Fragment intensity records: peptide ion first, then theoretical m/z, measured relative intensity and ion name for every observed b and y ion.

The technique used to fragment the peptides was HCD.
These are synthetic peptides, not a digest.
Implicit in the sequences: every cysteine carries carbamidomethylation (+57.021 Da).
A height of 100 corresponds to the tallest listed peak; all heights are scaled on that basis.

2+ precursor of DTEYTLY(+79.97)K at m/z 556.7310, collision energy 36
(147.113, 26) (y1)
(217.082, 18) (b2)
(346.124, 6) (b3)
(390.142, 100) (y2)
(503.227, 40) (y3)
(604.274, 47) (y4)
(767.338, 30) (y5)
(896.380, 7) (y6)

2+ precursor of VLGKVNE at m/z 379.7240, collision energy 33
(148.060, 13) (y1)
(213.160, 17) (b2)
(262.103, 29) (y2)
(361.172, 19) (y3)
(398.276, 77) (b4)
(489.267, 18) (y4)
(497.345, 4) (b5)
(546.288, 100) (y5)
(659.372, 36) (y6)

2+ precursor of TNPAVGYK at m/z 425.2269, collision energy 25
(147.113, 2) (y1)
(216.098, 36) (b2)
(310.176, 2) (y2)
(317.682, 41) (y6++)
(367.198, 9) (y3)
(374.703, 2) (y7++)
(466.266, 8) (y4)
(537.303, 6) (y5)
(634.356, 100) (y6)

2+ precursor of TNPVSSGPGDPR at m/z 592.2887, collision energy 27
(216.098, 24) (b2)
(272.172, 100) (y2)
(313.151, 6) (b3)
(412.219, 8) (b4)
(484.743, 64) (y10++)
(499.251, 2) (b5)
(541.273, 7) (y5)
(541.765, 2) (y11++)
(598.294, 10) (y6)
(685.326, 11) (y7)
(772.358, 31) (y8)
(871.427, 4) (y9)
(912.406, 3) (b10)
(968.480, 22) (y10)

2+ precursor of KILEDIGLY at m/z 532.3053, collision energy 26
(182.081, 100) (y1)
(242.186, 1) (b2)
(295.165, 11) (y2)
(352.187, 3) (y3)
(355.270, 4) (b3)
(385.226, 4) (b7++)
(465.271, 2) (y4)
(484.313, 3) (b4)
(599.340, 8) (b5)
(712.424, 13) (b6)
(769.445, 75) (b7)
(822.424, 1) (y7)
(882.529, 96) (b8)

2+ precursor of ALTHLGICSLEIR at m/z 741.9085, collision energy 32
(175.119, 7) (y1)
(185.128, 7) (b2)
(286.176, 3) (b3)
(288.203, 16) (y2)
(417.246, 2) (y3)
(423.235, 23) (b4)
(530.330, 2) (y4)
(536.319, 17) (b5)
(593.341, 6) (b6)
(599.324, 32) (y10++)
(617.362, 4) (y5)
(649.848, 18) (y11++)
(777.392, 17) (y6)
(890.476, 10) (y7)
(947.498, 100) (y8)
(1060.582, 50) (y9)
(1195.614, 5) (b11)
(1197.641, 11) (y10)
(1298.688, 5) (y11)

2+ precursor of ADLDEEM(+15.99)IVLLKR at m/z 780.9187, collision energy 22
(175.119, 19) (y1)
(187.071, 3) (b2)
(300.155, 5) (b3)
(303.214, 19) (y2)
(415.182, 8) (b4)
(416.298, 20) (y3)
(509.310, 4) (y8++)
(529.382, 24) (y4)
(544.225, 9) (b5)
(573.831, 23) (y9++)
(628.450, 14) (y5)
(631.345, 21) (y10++)
(673.268, 7) (b6)
(687.887, 100) (y11++)
(741.535, 10) (y6)
(745.400, 8) (y12++)
(820.303, 7) (b7)
(888.570, 12) (y7)
(933.387, 11) (b8)
(1017.612, 17) (y8)
(1032.455, 15) (b9)
(1145.539, 9) (b10)
(1146.655, 11) (y9)
(1258.624, 7) (b11)
(1261.682, 9) (y10)

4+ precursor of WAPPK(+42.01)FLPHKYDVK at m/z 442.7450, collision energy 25
(147.113, 14) (y1)
(246.181, 70) (y2)
(258.124, 15) (b2)
(296.164, 3) (y7+++)
(311.671, 8) (b5++)
(355.176, 5) (b3)
(382.882, 2) (y9+++)
(395.216, 14) (y6++)
(443.743, 100) (y7++)
(452.229, 30) (b4)
(471.934, 8) (y11+++)
(500.285, 22) (y8++)
(504.285, 87) (y12+++)
(508.266, 1) (b12+++)
(524.271, 7) (y4)
(527.964, 8) (y13+++)
(573.819, 82) (y9++)
(622.335, 9) (b5)
(652.366, 10) (y5)
(658.872, 13) (y10++)
(707.398, 33) (y11++)
(755.924, 2) (y12++)
(769.403, 10) (b6)
(789.425, 5) (y6)
(886.478, 26) (y7)

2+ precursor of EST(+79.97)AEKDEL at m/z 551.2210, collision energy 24
(132.102, 100) (y1)
(217.082, 17) (b2)
(261.145, 7) (y2)
(376.171, 9) (y3)
(398.096, 7) (b3)
(486.700, 4) (y8++)
(504.266, 56) (y4)
(633.309, 94) (y5)
(704.346, 73) (y6)
(885.360, 12) (y7)
(970.340, 31) (b8)

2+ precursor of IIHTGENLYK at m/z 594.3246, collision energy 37
(147.113, 73) (y1)
(227.175, 4) (b2)
(310.176, 75) (y2)
(364.234, 52) (b3)
(423.260, 16) (y3)
(465.282, 11) (b4)
(481.241, 54) (y8++)
(537.303, 20) (y4)
(537.783, 3) (y9++)
(651.346, 16) (b6)
(723.367, 58) (y6)
(765.389, 49) (b7)
(824.415, 100) (y7)
(878.473, 15) (b8)
(961.474, 47) (y8)

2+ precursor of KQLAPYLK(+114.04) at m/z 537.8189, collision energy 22
(261.156, 95) (y1)
(370.245, 17) (b3)
(374.240, 27) (y2)
(441.282, 80) (b4)
(634.356, 100) (y4)
(701.398, 25) (b6)
(705.393, 17) (y5)
(814.482, 88) (b7)
(818.477, 7) (y6)
(946.536, 10) (y7)

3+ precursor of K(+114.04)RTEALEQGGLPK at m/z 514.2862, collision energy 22
(147.113, 9) (y1)
(244.166, 43) (y2)
(300.179, 17) (y6++)
(315.172, 9) (b4++)
(350.690, 25) (b5++)
(364.701, 9) (y7++)
(399.246, 4) (b2)
(407.233, 88) (b6++)
(414.271, 7) (y4)
(421.243, 16) (y8++)
(456.761, 9) (y9++)
(471.293, 72) (y5)
(471.754, 100) (b7++)
(535.783, 37) (b8++)
(564.294, 11) (b9++)
(592.805, 9) (b10++)
(599.351, 90) (y6)
(629.337, 12) (b4)
(649.347, 31) (b11++)
(700.374, 48) (b5)
(728.394, 93) (y7)
(813.458, 42) (b6)
(841.478, 11) (y8)
(942.500, 22) (b7)

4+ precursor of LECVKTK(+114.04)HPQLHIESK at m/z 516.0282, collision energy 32
(147.113, 15) (y1)
(234.145, 49) (y2)
(243.134, 31) (b2)
(307.169, 2) (y5++)
(363.187, 13) (y3)
(363.711, 2) (y6++)
(403.165, 8) (b3)
(476.271, 97) (y4)
(477.928, 2) (y11+++)
(487.260, 2) (b7++)
(520.627, 14) (y12+++)
(529.280, 6) (b12+++)
(544.796, 8) (y9++)
(553.649, 15) (y13+++)
(555.790, 5) (b8++)
(604.316, 3) (b9++)
(606.993, 100) (y14+++)
(609.989, 3) (b14+++)
(613.330, 12) (y5)
(639.000, 4) (b15+++)
(650.007, 70) (y15+++)
(665.865, 6) (y10++)
(668.346, 4) (b10++)
(716.389, 25) (y11++)
(724.888, 4) (b11++)
(726.414, 16) (y6)
(731.376, 4) (b6)
(780.436, 28) (y12++)
(793.417, 30) (b12++)
(829.970, 9) (y13++)
(854.473, 4) (y7)
(951.526, 23) (y8)
(1088.585, 2) (y9)

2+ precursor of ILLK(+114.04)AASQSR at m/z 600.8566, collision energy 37
(175.119, 8) (y1)
(227.175, 33) (b2)
(262.151, 4) (y2)
(340.259, 2) (b3)
(390.210, 2) (y3)
(431.230, 10) (y7++)
(477.242, 18) (y4)
(487.773, 8) (y8++)
(544.315, 2) (y9++)
(548.279, 35) (y5)
(619.316, 100) (y6)
(861.454, 59) (y7)
(974.538, 58) (y8)
(1087.622, 8) (y9)